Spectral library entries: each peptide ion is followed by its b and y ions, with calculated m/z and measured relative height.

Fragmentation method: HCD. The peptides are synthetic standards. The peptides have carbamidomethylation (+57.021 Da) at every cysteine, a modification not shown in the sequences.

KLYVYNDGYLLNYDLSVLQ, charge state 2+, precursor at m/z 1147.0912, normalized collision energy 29
mz 147.076 | rel_int 58 | label y1 / mz 242.186 | rel_int 4 | label b2 / mz 260.160 | rel_int 100 | label y2
mz 359.229 | rel_int 8 | label y3 / mz 405.250 | rel_int 9 | label b3 / mz 446.261 | rel_int 9 | label y4
mz 504.318 | rel_int 22 | label b4 / mz 558.772 | rel_int 2 | label b9^2 / mz 559.345 | rel_int 3 | label y5
mz 615.314 | rel_int 6 | label b10^2 / mz 667.381 | rel_int 11 | label b5 / mz 671.856 | rel_int 7 | label b11^2
mz 728.877 | rel_int 11 | label b12^2 / mz 781.424 | rel_int 5 | label b6 / mz 810.409 | rel_int 17 | label b13^2
mz 837.435 | rel_int 2 | label y7 / mz 867.922 | rel_int 16 | label b14^2 / mz 896.451 | rel_int 13 | label b7
mz 924.464 | rel_int 3 | label b15^2 / mz 953.473 | rel_int 7 | label b8 / mz 967.980 | rel_int 3 | label b16^2
mz 1017.515 | rel_int 2 | label b17^2 / mz 1064.562 | rel_int 2 | label y9 / mz 1116.536 | rel_int 21 | label b9
mz 1229.620 | rel_int 25 | label b10 / mz 1342.704 | rel_int 20 | label b11 / mz 1456.747 | rel_int 7 | label b12
mz 1619.810 | rel_int 1 | label b13

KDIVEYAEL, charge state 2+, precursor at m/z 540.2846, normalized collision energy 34
mz 132.102 | rel_int 100 | label y1 / mz 244.129 | rel_int 23 | label b2 / mz 261.145 | rel_int 12 | label y2
mz 293.166 | rel_int 1 | label b5^2 / mz 332.182 | rel_int 4 | label y3 / mz 357.213 | rel_int 16 | label b3
mz 374.697 | rel_int 1 | label b6^2 / mz 410.216 | rel_int 1 | label b7^2 / mz 456.282 | rel_int 18 | label b4
mz 495.245 | rel_int 2 | label y4 / mz 585.324 | rel_int 43 | label b5 / mz 624.288 | rel_int 1 | label y5
mz 748.388 | rel_int 44 | label b6 / mz 819.425 | rel_int 43 | label b7 / mz 948.467 | rel_int 22 | label b8

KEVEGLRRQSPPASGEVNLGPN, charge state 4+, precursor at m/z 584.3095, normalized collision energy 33
mz 133.061 | rel_int 8 | label y1 / mz 230.114 | rel_int 100 | label y2 / mz 258.145 | rel_int 1 | label b2
mz 287.135 | rel_int 28 | label y3 / mz 357.213 | rel_int 1 | label b3 / mz 395.223 | rel_int 1 | label b10^3
mz 400.219 | rel_int 3 | label y4 / mz 459.925 | rel_int 1 | label b12^3 / mz 483.604 | rel_int 1 | label b13^3
mz 486.256 | rel_int 1 | label b4 / mz 512.615 | rel_int 1 | label b14^3 / mz 514.262 | rel_int 1 | label y5
mz 531.622 | rel_int 2 | label b15^3 / mz 543.277 | rel_int 1 | label b5 / mz 548.815 | rel_int 1 | label b9^2
mz 560.292 | rel_int 1 | label y16^3 / mz 574.636 | rel_int 23 | label b16^3 / mz 592.331 | rel_int 2 | label b10^2
mz 597.987 | rel_int 1 | label y17^3 / mz 607.659 | rel_int 7 | label b17^3 / mz 613.330 | rel_int 1 | label y6
mz 645.673 | rel_int 16 | label b18^3 / mz 660.008 | rel_int 1 | label y19^3 / mz 683.368 | rel_int 3 | label b19^3
mz 689.383 | rel_int 1 | label b12^2 / mz 693.031 | rel_int 1 | label y20^3 / mz 702.375 | rel_int 2 | label b20^3
mz 724.902 | rel_int 1 | label b13^2 / mz 768.418 | rel_int 1 | label b14^2 / mz 796.929 | rel_int 3 | label b15^2
mz 839.935 | rel_int 2 | label y16^2 / mz 861.450 | rel_int 32 | label b16^2 / mz 896.477 | rel_int 1 | label y17^2
mz 910.984 | rel_int 13 | label b17^2 / mz 924.987 | rel_int 1 | label y18^2 / mz 968.006 | rel_int 30 | label b18^2
mz 989.509 | rel_int 1 | label y19^2

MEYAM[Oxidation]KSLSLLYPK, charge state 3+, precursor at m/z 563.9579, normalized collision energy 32
mz 147.113 | rel_int 15 | label y1 / mz 244.166 | rel_int 100 | label y2 / mz 261.090 | rel_int 42 | label b2
mz 407.229 | rel_int 26 | label y3 / mz 424.154 | rel_int 5 | label b3 / mz 429.180 | rel_int 1 | label b7^2
mz 495.191 | rel_int 2 | label b4 / mz 520.313 | rel_int 12 | label y4 / mz 524.824 | rel_int 5 | label y9^2
mz 598.341 | rel_int 12 | label y10^2 / mz 633.397 | rel_int 7 | label y5 / mz 633.860 | rel_int 14 | label y11^2
mz 642.226 | rel_int 2 | label b5 / mz 715.392 | rel_int 35 | label y12^2 / mz 720.429 | rel_int 22 | label y6
mz 770.321 | rel_int 1 | label b6 / mz 779.913 | rel_int 12 | label y13^2 / mz 833.513 | rel_int 10 | label y7
mz 857.353 | rel_int 3 | label b7 / mz 920.545 | rel_int 21 | label y8 / mz 1048.640 | rel_int 13 | label y9
mz 1057.469 | rel_int 1 | label b9 / mz 1170.553 | rel_int 2 | label b10 / mz 1195.676 | rel_int 2 | label y10
mz 1266.713 | rel_int 1 | label y11

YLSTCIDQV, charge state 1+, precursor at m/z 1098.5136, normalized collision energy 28
mz 277.155 | rel_int 100 | label b2 / mz 625.265 | rel_int 100 | label b5 / mz 738.349 | rel_int 55 | label b6
mz 853.376 | rel_int 98 | label b7

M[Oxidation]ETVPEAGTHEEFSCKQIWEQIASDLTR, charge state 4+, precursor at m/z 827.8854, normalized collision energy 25
mz 175.119 | rel_int 8 | label y1 / mz 277.085 | rel_int 45 | label b2 / mz 378.133 | rel_int 21 | label b3
mz 389.251 | rel_int 7 | label y3 / mz 477.201 | rel_int 8 | label b4 / mz 591.310 | rel_int 13 | label y5
mz 662.347 | rel_int 36 | label y6 / mz 747.360 | rel_int 9 | label y18^3 / mz 775.431 | rel_int 12 | label y7
mz 845.736 | rel_int 10 | label y21^3 / mz 869.415 | rel_int 7 | label y22^3 / mz 903.489 | rel_int 15 | label y8
mz 944.780 | rel_int 100 | label y24^3 / mz 977.803 | rel_int 6 | label y25^3 / mz 1011.485 | rel_int 15 | label y26^3
mz 1011.792 | rel_int 17 | label b26^3 / mz 1032.532 | rel_int 18 | label y9 / mz 1056.015 | rel_int 10 | label y17^2
mz 1218.611 | rel_int 19 | label y10 / mz 1331.695 | rel_int 6 | label y11 / mz 1416.667 | rel_int 5 | label y24^2

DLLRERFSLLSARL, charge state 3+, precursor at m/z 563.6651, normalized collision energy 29
mz 132.102 | rel_int 52 | label y1 / mz 229.118 | rel_int 67 | label b2 / mz 280.182 | rel_int 12 | label y5^2
mz 336.724 | rel_int 6 | label y6^2 / mz 342.202 | rel_int 27 | label b3 / mz 359.240 | rel_int 12 | label y3
mz 392.227 | rel_int 65 | label b6^2 / mz 446.272 | rel_int 73 | label y4 / mz 465.761 | rel_int 15 | label b7^2
mz 498.303 | rel_int 8 | label b4 / mz 509.277 | rel_int 16 | label b8^2 / mz 531.825 | rel_int 55 | label y9^2
mz 559.356 | rel_int 100 | label y5 / mz 565.819 | rel_int 21 | label b9^2 / mz 596.346 | rel_int 35 | label y10^2
mz 622.362 | rel_int 37 | label b10^2 / mz 627.346 | rel_int 21 | label b5 / mz 665.878 | rel_int 94 | label b11^2
mz 672.440 | rel_int 25 | label y6 / mz 701.396 | rel_int 38 | label b12^2 / mz 759.472 | rel_int 28 | label y7
mz 906.541 | rel_int 23 | label y8

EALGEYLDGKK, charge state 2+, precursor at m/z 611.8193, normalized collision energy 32
mz 147.113 | rel_int 13 | label y1 / mz 201.087 | rel_int 71 | label b2 / mz 275.208 | rel_int 5 | label y2
mz 280.674 | rel_int 1 | label y5^2 / mz 314.171 | rel_int 6 | label b3 / mz 332.229 | rel_int 39 | label y3
mz 362.205 | rel_int 3 | label y6^2 / mz 371.193 | rel_int 3 | label b4 / mz 426.727 | rel_int 3 | label y7^2
mz 447.256 | rel_int 28 | label y4 / mz 455.237 | rel_int 25 | label y8^2 / mz 500.235 | rel_int 2 | label b5
mz 511.779 | rel_int 42 | label y9^2 / mz 547.298 | rel_int 10 | label y10^2 / mz 560.340 | rel_int 27 | label y5
mz 663.298 | rel_int 1 | label b6 / mz 723.404 | rel_int 53 | label y6 / mz 776.383 | rel_int 1 | label b7
mz 852.446 | rel_int 19 | label y7 / mz 909.468 | rel_int 100 | label y8 / mz 1022.552 | rel_int 28 | label y9
mz 1076.526 | rel_int 1 | label b10 / mz 1093.589 | rel_int 3 | label y10